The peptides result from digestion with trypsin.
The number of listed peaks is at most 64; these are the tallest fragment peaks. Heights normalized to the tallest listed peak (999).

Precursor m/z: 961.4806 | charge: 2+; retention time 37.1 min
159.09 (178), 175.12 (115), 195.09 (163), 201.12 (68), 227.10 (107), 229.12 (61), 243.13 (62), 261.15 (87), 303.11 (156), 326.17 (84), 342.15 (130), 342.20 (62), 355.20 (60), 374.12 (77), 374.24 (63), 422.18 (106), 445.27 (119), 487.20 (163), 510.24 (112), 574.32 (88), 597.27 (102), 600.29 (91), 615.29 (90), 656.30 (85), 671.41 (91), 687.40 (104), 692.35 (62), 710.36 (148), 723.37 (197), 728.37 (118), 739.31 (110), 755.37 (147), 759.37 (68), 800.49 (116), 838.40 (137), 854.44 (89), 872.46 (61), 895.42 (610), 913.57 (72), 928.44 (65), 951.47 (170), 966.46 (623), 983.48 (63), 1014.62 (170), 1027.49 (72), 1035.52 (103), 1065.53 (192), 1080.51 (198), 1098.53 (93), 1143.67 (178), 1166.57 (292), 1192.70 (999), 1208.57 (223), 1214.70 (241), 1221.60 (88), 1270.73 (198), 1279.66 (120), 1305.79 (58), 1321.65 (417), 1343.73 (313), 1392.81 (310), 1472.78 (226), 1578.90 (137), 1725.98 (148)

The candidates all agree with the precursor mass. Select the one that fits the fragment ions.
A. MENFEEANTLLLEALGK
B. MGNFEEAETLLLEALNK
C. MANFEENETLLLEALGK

Candidate B: MGNFEEAETLLLEALNK. b and y ions matched: 0 for A, 13 for B and 0 for C.

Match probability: 0.99
Peak identities:
1343.73	y12
1214.70	y11
1472.78	y13
1143.67	y10
1014.62	y9
303.11	b3
445.27	y4
728.37	y13-NH3 2+
800.49	y7
687.40	y6
574.32	y5
261.15	y2
913.57	y8
374.24	y3